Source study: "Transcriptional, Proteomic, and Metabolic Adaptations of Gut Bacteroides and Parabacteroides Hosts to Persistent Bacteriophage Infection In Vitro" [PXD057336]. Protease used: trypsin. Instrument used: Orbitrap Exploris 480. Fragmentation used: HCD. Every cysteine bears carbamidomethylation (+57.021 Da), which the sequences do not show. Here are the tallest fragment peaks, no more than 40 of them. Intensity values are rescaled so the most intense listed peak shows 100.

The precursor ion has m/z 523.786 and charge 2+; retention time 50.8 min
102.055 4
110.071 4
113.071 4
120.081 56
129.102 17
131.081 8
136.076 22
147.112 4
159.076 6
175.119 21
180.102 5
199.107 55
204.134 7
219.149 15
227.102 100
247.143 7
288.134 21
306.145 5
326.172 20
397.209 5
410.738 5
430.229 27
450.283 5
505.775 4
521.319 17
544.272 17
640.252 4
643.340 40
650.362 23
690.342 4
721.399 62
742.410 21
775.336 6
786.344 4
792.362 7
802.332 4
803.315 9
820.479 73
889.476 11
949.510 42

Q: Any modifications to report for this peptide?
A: No reportable modification.

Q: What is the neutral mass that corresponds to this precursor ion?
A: 1045.557 Da, where the mass equals 2 times (m/z − 1.00728).

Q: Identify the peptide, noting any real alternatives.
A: PEVAEAFKR
Posterior probability: 99%
Other possibilities: none in contention

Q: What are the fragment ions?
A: 102.06 is imm. E, 120.08 is imm. F, 175.12 is y1, 199.11 is a2, 227.10 is b2, 326.17 is b3, 397.21 is b4, 410.74 is y7++, 450.28 is y3, 521.32 is y4, 650.36 is y5, 721.40 is y6, 949.51 is y8